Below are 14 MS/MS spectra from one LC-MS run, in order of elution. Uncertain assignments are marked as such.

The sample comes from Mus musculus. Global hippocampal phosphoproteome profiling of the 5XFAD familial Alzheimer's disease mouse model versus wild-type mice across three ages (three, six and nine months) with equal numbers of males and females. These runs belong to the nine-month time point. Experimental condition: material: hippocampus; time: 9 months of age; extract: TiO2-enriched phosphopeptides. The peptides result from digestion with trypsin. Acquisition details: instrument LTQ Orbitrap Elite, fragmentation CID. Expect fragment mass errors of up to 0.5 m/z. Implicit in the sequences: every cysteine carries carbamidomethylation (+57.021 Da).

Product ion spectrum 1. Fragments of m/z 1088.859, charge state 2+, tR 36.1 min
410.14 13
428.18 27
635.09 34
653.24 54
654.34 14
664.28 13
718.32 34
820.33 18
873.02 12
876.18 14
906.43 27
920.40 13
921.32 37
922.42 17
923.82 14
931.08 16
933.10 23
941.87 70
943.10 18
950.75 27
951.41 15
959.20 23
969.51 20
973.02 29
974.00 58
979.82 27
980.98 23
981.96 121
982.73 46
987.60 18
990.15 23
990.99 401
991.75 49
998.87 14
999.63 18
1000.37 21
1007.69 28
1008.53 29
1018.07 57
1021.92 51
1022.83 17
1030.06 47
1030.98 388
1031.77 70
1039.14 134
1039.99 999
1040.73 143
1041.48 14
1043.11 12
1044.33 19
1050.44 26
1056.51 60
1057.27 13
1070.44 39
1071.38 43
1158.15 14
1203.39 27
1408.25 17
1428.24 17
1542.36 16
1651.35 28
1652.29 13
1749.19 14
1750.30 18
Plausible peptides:
  FYDEIY[Phospho]FDS[Phospho]DSEDEDK	0.25
  FYDEIY[Phospho]FDSDS[Phospho]EDEDK	0.10
  FY[Phospho]DEIYFDS[Phospho]DSEDEDK	0.10
  FY[Phospho]DEIY[Phospho]FDSDSEDEDK	0.10
The doubt is over which residue is modified.
What each peak is under the best match: 1039.99 parent-H3PO4^2+, 1040.73 b7-H2O, 635.09 y5, 906.43 y8-H3PO4

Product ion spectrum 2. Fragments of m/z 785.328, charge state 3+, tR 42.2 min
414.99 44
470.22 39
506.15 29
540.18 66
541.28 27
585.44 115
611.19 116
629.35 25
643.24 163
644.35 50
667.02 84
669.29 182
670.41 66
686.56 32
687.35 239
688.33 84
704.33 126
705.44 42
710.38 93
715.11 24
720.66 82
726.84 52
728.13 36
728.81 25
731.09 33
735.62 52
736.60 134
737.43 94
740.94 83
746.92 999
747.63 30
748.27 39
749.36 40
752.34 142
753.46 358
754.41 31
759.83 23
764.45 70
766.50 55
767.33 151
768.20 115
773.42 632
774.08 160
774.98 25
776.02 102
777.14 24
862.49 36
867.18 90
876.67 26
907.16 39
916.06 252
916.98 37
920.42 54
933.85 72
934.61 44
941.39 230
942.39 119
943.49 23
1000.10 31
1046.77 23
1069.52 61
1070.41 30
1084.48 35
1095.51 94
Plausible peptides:
  EPEPAPPYHS[Phospho]PEDSRDHADK	0.95
Molecular formula: C97H141N28O39P
Protein match: Potassium voltage-gated channel subfamily KQT member 2 (Kcnq2, Q9Z351)
What each peak is: 916.06 y15^2+, 611.19 y15^3+, 585.44 y10^2+ or y5, 1095.51 b19-H2O^2+, 867.18 y15-H3PO4^2+ or y14^2+, 667.02 y17^3+, 470.22 y4, 1000.10 y17^2+

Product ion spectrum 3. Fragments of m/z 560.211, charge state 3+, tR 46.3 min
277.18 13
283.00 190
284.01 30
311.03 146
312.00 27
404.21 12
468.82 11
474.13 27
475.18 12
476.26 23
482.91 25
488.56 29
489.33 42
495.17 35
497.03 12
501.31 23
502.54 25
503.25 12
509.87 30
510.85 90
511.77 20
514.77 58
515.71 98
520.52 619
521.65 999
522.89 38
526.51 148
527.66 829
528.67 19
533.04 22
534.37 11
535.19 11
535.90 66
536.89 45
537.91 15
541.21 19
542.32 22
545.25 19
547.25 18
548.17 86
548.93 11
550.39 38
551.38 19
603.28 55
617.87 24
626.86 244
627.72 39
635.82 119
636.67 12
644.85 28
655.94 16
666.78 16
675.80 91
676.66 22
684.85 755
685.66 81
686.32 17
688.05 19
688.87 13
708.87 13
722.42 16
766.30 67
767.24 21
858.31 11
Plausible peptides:
  FYYSS[Phospho]GSSS[Phospho]PTHAK	0.40
  FYYS[Phospho]SGSSS[Phospho]PTHAK	0.25
  FYYSSGS[Phospho]SS[Phospho]PTHAK	0.10
  FYYSS[Phospho]GSS[Phospho]SPTHAK	0.05
The doubt is over which residue is modified.
Protein match: Claudin-11 (Cldn11, Q60771)
What each peak is under the best match: 527.66 parent-H3PO4^3+, 684.85 y12^2+, 283.00 a2, 311.03 b2, 635.82 y12-H3PO4^2+, 675.80 y12-H2O^2+, 510.85 y10-H3PO4^2+, 766.30 y13^2+, 514.77 b9-H3PO4^2+, 474.13 b3, 476.26 y9^2+, 475.18 b3 iso1

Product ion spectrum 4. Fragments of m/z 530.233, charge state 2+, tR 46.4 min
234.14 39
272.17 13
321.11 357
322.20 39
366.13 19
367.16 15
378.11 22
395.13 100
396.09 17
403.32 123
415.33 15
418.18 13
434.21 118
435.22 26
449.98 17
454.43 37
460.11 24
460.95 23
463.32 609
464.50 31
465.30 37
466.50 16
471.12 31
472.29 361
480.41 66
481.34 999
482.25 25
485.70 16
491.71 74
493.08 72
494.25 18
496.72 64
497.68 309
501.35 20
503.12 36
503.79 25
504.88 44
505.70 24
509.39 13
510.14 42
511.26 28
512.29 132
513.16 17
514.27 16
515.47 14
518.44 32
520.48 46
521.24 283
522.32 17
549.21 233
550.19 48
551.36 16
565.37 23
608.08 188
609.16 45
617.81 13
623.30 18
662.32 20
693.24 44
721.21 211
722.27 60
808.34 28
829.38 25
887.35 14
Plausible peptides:
  ETS[Phospho]LDISSK	0.98
Molecular formula: C40H71N10O21P
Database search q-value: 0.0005
Protein match: Microtubule-associated protein 1A (Map1a, Q9QYR6)
What each peak is: 481.34 parent-H3PO4^2+, 321.11 y3, 521.24 parent-H2O^2+, 549.21 y5, 721.21 b6-H2O, 608.08 b5-H2O, 434.21 y4, 493.08 b4-H2O, 722.27 b6-H2O iso1, 550.19 y5 iso1, 609.16 b5-H2O iso1, 234.14 y2, 808.34 b7-H2O, 435.22 y4 iso1, 829.38 y7, 662.32 y6, 494.25 b4-H2O iso1

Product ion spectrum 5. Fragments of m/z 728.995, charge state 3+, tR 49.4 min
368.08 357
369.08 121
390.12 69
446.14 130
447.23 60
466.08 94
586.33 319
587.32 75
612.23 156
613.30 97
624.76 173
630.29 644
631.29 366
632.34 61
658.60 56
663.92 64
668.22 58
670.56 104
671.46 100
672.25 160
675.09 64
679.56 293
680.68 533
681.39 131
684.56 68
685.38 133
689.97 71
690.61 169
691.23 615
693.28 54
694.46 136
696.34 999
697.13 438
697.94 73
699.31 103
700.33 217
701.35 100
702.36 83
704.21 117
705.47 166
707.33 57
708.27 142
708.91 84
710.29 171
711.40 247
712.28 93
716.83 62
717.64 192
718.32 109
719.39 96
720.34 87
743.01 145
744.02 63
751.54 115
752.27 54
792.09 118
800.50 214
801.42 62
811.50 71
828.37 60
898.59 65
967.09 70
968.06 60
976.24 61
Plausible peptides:
  SM[Oxidation]ESLRQDS[Phospho]LNQNPVSQR	0.55
  S[Phospho]M[Oxidation]ESLRQDSLNQNPVSQR	0.25
  SM[Oxidation]ES[Phospho]LRQDSLNQNPVSQR	0.10
The doubt is over which residue is modified.
Protein match: Glutamate receptor ionotropic, NMDA 2A (Grin2a, P35436)
What each peak is under the best match: 696.34 parent-H3PO4^3+, 630.29 b11-H3PO4^2+, 586.33 y5, 679.56 b11^2+, 700.33 y6, 800.50 b13^2+, 612.23 y10^2+, 751.54 b13-H3PO4^2+, 701.35 y6 iso1, 587.32 y5 iso1, 390.12 y3, 684.56 y12-H3PO4^2+, 898.59 b15^2+, 976.24 y16^2+, 828.37 y7

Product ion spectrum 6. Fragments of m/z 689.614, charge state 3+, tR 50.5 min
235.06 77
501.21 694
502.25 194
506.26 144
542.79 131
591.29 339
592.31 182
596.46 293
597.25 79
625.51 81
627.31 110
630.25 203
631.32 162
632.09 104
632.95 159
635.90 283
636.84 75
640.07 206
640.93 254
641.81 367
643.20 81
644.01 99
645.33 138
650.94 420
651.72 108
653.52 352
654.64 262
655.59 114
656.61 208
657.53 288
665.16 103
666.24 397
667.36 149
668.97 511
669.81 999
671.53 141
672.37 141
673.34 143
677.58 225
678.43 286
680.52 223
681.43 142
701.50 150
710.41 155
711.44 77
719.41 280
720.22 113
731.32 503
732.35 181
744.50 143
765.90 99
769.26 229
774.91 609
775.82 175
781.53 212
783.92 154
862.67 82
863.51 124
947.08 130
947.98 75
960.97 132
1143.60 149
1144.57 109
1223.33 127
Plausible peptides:
  SSPAYCTS[Phospho]SSDITEPEQK	0.50
  SSPAYCTSS[Phospho]SDITEPEQK	0.25
  SSPAYCT[Phospho]SSSDITEPEQK	0.15
  SSPAYCTSSS[Phospho]DITEPEQK	0.10
The doubt is over which residue is modified.
Protein match: Ras/Rap GTPase-activating protein SynGAP (Syngap1, F6SEU4)
What each peak is under the best match: 501.21 y4, 774.91 b14-H2O^2+, 668.97 b12^2+, 731.32 y6, 650.94 y11^2+, 666.24 b6, 641.81 y11-H2O^2+, 719.41 b13^2+, 781.53 y13^2+, 630.25 y5, 502.25 y4 iso1, 732.35 y6 iso1, 710.41 b13-H2O^2+, 783.92 b14^2+, 701.50 y12^2+, 667.36 b6 iso1, 506.26 b5, 960.97 b17^2+, 947.08 y16^2+, 1223.33 b11, 862.67 y14^2+

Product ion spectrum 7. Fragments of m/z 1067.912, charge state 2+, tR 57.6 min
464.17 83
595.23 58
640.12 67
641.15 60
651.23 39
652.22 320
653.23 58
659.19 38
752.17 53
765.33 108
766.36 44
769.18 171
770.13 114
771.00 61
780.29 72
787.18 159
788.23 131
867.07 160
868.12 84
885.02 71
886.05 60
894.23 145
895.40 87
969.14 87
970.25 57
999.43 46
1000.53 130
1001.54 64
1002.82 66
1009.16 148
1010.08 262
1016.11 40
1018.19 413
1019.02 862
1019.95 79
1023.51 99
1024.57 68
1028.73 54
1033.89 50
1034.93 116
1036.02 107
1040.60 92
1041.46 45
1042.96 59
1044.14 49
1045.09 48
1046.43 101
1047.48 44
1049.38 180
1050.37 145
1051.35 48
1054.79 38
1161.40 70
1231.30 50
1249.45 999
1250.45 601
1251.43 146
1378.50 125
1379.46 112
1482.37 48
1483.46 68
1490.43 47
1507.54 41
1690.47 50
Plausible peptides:
  ES[Phospho]ESDQEPEEEIGMTSEK picked at isotope +1	0.90
Molecular formula: C81H129N20O43PS
What each peak is: 1249.45 y11, 1250.45 y11 iso1, 1018.19 parent-H3PO4^2+, 652.22 y6, 867.07 b7-H2O, 787.18 b7-H3PO4, 894.23 y8, 1378.50 y12, 1379.46 y12 iso1, 765.33 y7, 1023.51 y9, 895.40 y8 iso1, 464.17 y4, 885.02 b7, 1024.57 y9 iso1, 1002.82 y17^2+, 653.23 y6 iso1, 595.23 y5, 1482.37 b12, 766.36 y7 iso1

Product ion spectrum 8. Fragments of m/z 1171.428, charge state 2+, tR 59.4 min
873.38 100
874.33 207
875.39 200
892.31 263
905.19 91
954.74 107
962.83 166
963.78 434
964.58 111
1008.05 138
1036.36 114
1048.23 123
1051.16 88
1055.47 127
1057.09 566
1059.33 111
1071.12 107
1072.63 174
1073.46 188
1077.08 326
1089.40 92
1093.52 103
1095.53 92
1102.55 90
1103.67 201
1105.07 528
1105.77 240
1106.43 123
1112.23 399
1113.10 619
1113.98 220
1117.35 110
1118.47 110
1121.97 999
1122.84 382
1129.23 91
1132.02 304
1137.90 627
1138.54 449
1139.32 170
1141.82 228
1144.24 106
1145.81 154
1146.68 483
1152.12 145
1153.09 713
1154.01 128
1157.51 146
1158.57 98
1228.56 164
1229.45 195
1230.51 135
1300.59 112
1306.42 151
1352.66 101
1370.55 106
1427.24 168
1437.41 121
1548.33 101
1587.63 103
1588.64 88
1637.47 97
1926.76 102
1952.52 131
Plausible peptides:
  TQCPAFAEMSCS[Phospho]PCGTSDQK	0.80
  TQCPAFAEMS[Phospho]CSPCGTSDQK	0.05
The doubt is over which residue is modified.
Protein match: HECT domain E3 ubiquitin protein ligase 4 (Hectd4, E9Q2E4)
What each peak is under the best match: 1121.97 parent-H3PO4^2+, 1057.09 y18^2+, 892.31 y8, 874.33 y8-H2O, 1306.42 y11, 1008.05 y18-H3PO4^2+, 1952.52 b17 or y17, 1106.43 b10-NH3, 1437.41 y12, 1036.36 b9, 1059.33 y9, 1637.47 y14, 905.19 b8

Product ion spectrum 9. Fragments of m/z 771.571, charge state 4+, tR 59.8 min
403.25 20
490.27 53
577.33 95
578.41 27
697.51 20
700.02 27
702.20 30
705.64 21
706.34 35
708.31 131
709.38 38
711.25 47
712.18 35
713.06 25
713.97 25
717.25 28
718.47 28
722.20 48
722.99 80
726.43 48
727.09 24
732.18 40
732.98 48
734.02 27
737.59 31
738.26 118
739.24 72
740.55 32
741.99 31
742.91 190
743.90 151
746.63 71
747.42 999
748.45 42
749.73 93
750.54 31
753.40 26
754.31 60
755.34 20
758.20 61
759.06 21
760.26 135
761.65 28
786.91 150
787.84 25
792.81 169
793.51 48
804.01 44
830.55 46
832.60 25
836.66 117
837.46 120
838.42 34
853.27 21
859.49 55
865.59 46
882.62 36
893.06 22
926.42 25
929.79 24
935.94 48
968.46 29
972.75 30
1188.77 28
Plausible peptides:
  T[Phospho]PEGRAS[Phospho]PALGSGHHDGSGDSLEMSSLDR	0.40
  TPEGRAS[Phospho]PALGSGHHDGSGDS[Phospho]LEMSSLDR	0.15
  T[Phospho]PEGRASPALGSGHHDGSGDS[Phospho]LEMSSLDR	0.15
  TPEGRAS[Phospho]PALGSGHHDGS[Phospho]GDSLEMSSLDR	0.05
The doubt is over which residue is modified.
What each peak is under the best match: 747.42 parent-H3PO4^4+, 792.81 b23^3+, 760.26 b23-H3PO4^3+, 708.31 y6, 837.46 y7, 836.66 b24^3+, 577.33 y5, 749.73 b22^3+, 490.27 y4, 709.38 y6 iso1, 838.42 y7 iso1, 578.41 y5 iso1, 403.25 y3

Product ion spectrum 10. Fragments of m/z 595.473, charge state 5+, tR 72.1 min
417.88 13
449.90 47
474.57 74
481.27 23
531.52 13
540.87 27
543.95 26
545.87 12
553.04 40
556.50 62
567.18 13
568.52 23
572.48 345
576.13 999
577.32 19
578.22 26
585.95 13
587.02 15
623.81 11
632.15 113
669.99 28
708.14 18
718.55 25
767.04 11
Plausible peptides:
  EVHDELEDLPS[Phospho]PPPPLSPPPTTS[Phospho]PHK	0.50
  EVHDELEDLPS[Phospho]PPPPLS[Phospho]PPPTTSPHK	0.25
  EVHDELEDLPS[Phospho]PPPPLSPPPTT[Phospho]SPHK	0.05
The doubt is over which residue is modified.
What each peak is under the best match: 576.13 parent-H3PO4^5+, 572.48 y11-H3PO4^2+, 632.15 y17^3+ or y5-NH3, 540.87 b9^2+, 481.27 b4

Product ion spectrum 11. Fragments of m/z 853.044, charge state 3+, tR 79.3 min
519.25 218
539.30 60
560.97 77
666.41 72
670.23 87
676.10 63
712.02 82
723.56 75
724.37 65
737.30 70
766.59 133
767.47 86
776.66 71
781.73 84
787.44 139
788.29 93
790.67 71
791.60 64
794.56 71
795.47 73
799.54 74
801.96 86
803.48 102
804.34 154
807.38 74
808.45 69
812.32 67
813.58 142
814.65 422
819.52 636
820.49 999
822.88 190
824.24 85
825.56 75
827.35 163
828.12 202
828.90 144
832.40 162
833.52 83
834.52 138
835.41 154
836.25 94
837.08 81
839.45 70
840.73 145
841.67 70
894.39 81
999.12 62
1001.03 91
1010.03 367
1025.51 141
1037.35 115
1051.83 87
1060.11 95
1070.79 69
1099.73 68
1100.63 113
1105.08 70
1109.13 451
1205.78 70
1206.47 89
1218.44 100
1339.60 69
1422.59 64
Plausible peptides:
  LQVPTPEEMSNLT[Phospho]PESS[Phospho]PELAK	0.85
Molecular formula: C103H171N25O44P2S
Protein match: Serine/threonine-protein kinase BRSK2 (Brsk2, Q69Z98)
What each peak is: 820.49 parent-H3PO4^3+, 1109.13 y19^2+, 1010.03 y17^2+, 519.25 y9^2+, 832.40 y14^2+, 1025.51 b9, 1037.35 y9, 1218.44 y10, 1060.11 y19-H3PO4^2+ or y18^2+, 1001.03 b17^2+ or y17-H2O^2+, 1206.47 b21^2+, 670.23 b12^2+, 712.02 b13-H3PO4^2+, 894.39 b8, 560.97 y10-H3PO4^2+, 723.56 y12^2+, 666.41 y11^2+, 1105.08 b19-H2O^2+, 1339.60 b12, 1422.59 b13-H3PO4

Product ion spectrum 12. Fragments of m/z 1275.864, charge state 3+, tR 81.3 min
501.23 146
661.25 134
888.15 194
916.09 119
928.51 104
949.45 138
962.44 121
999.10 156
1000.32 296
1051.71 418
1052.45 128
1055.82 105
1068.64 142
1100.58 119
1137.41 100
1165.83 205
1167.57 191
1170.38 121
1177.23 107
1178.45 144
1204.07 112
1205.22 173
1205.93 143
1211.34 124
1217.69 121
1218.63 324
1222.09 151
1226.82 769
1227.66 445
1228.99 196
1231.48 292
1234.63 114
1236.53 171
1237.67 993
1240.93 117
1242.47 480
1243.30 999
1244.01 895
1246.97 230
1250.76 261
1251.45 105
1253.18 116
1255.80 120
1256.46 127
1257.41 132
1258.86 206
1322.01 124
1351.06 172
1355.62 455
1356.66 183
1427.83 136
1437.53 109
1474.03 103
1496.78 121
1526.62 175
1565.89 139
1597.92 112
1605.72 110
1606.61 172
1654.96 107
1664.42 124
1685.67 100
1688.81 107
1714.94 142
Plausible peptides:
  GAEQDNPNQYSWGENYAASSGLMSTS[Phospho]PELCPTQR	0.85
Molecular formula: C156H234N45O62PS2
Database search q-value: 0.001
Protein match: 4'-phosphopantetheine phosphatase (Pank4, Q80YV4)
What each peak is: 1243.30 parent-H3PO4^3+, 1355.62 y11, 1218.63 y22^2+, 1000.32 y8, 1167.57 y9, 1356.66 y11 iso1, 1526.62 b28^2+, 1606.61 y28^2+, 501.23 y4 or b5, 1068.64 y19^2+, 661.25 y5, 916.09 y16^2+, 1251.45 y10-NH3

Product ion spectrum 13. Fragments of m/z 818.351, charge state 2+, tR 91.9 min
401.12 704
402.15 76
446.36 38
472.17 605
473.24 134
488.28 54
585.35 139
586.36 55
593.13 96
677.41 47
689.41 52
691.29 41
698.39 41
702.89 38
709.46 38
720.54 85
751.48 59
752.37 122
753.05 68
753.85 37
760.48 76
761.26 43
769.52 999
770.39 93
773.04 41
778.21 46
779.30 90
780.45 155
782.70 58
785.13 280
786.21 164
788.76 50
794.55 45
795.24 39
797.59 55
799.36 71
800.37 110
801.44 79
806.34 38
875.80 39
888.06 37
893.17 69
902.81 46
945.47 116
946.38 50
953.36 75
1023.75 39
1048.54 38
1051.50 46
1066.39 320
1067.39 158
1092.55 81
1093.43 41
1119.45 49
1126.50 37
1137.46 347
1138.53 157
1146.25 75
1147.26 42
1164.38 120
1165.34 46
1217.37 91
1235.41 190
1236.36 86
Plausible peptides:
  SMSS[Phospho]AFCSLLAPER	0.40
  SMS[Phospho]SAFCSLLAPER	0.35
  S[Phospho]MSSAFCSLLAPER	0.25
The doubt is over which residue is modified.
Protein match: Ras and Rab interactor 1 (Rin1, Q921Q7)
What each peak is under the best match: 769.52 parent-H3PO4^2+, 401.12 y3, 472.17 y4, 1137.46 b11-H3PO4, 1066.39 b10-H3PO4, 1235.41 b11, 1067.39 b10-H3PO4 iso1, 1138.53 b11-H3PO4 iso1, 585.35 y5, 473.24 y4 iso1, 1164.38 b10, 945.47 y8, 593.13 b6-H3PO4, 1217.37 b11-H2O, 1236.36 b11 iso1, 1092.55 y9, 402.15 y3 iso1, 953.36 b9-H3PO4, 586.36 y5 iso1, 946.38 y8 iso1, 1165.34 b10 iso1, 698.39 y6, 691.29 b6, 1093.43 y9 iso1

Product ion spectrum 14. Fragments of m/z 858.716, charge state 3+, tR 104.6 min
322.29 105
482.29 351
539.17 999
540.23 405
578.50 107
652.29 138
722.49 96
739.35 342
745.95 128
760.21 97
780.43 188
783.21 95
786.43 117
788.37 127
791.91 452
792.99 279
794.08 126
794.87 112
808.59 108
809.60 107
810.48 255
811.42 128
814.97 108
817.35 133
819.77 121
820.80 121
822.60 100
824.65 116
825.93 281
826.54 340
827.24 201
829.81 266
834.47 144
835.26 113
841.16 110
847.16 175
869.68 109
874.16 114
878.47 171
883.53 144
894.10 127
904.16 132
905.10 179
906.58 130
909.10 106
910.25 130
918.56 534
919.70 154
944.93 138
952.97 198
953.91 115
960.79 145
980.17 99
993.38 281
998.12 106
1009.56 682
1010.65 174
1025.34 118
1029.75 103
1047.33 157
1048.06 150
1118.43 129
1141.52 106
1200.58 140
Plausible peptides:
  S[Phospho]LPSNGELDPDVLESMASLGCFR	0.45
  SLPS[Phospho]NGELDPDVLESMASLGCFR	0.40
The doubt is over which residue is modified.
Protein match: Serine/threonine-protein kinase BRSK1 (Brsk1, Q5RJI5)
What each peak is under the best match: 539.17 y4, 1009.56 b19-H2O^2+, 918.56 b17^2+, 540.23 y4 iso1, 482.29 y3, 739.35 y6, 826.54 parent-H3PO4^3+, 993.38 b9, 810.48 y7, 780.43 b8-H3PO4, 878.47 b8, 1200.58 b22^2+, 652.29 y5, 817.35 b15^2+, 811.42 y7 iso1, 869.68 b17-H3PO4^2+, 998.12 b20-H3PO4^2+, 322.29 y2